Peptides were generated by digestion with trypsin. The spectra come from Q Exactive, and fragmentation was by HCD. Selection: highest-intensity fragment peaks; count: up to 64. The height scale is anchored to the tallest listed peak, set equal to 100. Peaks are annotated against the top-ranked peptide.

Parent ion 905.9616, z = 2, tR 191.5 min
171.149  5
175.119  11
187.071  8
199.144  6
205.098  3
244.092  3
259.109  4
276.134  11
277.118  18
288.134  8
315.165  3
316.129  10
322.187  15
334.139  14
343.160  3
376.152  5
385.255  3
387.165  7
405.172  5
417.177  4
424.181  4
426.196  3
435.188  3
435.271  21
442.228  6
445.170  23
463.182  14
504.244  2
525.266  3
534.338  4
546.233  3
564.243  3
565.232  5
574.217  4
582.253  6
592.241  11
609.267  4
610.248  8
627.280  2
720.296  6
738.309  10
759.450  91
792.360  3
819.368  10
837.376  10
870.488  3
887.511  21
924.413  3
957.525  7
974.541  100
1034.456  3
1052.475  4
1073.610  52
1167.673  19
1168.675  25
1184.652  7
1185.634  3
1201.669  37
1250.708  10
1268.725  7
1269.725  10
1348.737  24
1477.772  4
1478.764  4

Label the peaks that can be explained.
974.541 is y8, 759.450 is y6, 1073.610 is y9, 1201.669 is y10, 1348.737 is y11, 445.170 is b4-H2O, 887.511 is y7, 435.271 is y3, 277.118 is internal FE, 322.187 is y2, 463.182 is b4, 334.139 is b3, 175.119 is y1, 592.241 is b5-H2O, 276.134 is internal FQ, 738.309 is b6, 837.376 is b7, 316.129 is b3-H2O, 819.368 is b7-H2O, 610.248 is b5, 187.071 is b2, 720.296 is b6-H2O, 582.253 is a5, 259.109 is internal FE-H2O, 1478.764 is y12 iso1, 1052.475 is b9, 1477.772 is y12, 534.338 is y4, 205.098 is internal GF, 315.165 is internal QVS, 924.413 is b8, 1034.456 is b9-H2O, 870.488 is y7-NH3, 435.188 is a4, 504.244 is internal EFQV

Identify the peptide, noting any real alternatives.
EGFEFQVSQPQVIFR
Estimated confidence: very high

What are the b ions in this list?
b2, b3, b4, b5, b6, b7, b8 and b9.

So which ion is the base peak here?
At m/z 974.541 the ion is y8, which denotes the last 8 residues (SQPQVIFR), charge 1+.